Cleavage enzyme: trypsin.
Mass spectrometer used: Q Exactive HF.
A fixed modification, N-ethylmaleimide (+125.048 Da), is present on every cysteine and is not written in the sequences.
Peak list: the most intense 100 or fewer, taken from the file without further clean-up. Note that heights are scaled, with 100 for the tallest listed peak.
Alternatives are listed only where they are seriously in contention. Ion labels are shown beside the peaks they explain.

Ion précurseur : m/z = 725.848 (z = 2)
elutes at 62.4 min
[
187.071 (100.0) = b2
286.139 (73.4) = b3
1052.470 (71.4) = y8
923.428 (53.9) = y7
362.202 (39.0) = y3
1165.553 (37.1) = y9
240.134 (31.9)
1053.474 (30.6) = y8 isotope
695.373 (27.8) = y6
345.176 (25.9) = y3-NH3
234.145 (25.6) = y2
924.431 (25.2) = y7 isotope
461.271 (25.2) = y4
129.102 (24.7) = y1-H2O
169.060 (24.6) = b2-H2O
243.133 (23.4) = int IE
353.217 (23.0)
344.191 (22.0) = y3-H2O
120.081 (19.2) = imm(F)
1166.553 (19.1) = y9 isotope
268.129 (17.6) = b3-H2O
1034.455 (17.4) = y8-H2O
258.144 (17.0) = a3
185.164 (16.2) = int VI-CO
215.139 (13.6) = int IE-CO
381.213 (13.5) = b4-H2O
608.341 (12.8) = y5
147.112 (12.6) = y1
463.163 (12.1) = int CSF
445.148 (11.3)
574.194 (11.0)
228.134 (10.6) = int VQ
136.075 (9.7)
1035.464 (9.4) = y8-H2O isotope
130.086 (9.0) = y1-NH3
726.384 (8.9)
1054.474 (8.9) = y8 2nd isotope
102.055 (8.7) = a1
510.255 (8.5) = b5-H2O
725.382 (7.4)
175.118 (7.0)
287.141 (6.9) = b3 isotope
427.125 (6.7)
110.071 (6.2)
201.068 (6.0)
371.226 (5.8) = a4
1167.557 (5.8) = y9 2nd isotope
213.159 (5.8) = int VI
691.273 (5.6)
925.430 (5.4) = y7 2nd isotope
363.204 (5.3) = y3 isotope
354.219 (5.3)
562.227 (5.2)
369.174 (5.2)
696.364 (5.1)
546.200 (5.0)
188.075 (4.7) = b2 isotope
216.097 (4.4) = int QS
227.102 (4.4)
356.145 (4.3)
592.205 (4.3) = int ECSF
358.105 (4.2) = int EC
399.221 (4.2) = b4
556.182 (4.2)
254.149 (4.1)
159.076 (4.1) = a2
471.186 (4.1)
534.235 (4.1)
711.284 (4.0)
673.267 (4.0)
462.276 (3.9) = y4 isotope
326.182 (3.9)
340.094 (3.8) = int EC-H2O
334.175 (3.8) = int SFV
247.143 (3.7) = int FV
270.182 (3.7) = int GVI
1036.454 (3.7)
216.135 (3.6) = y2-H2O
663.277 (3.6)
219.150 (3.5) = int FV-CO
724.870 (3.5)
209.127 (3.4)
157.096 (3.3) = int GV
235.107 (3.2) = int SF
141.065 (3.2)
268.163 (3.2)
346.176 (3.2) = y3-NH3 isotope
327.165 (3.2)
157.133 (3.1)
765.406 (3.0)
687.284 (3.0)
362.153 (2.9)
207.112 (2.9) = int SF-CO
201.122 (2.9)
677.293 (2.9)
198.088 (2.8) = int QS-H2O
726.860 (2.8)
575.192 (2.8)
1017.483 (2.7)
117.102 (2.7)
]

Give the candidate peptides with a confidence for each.
EGVIECSFVQSK 0.99

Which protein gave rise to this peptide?
Malate dehydrogenase, mitochondrial (Mdh2, P04636), residues 270 to 281 (not unique: other genes encoding it, 1).

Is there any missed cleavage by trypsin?
Zero.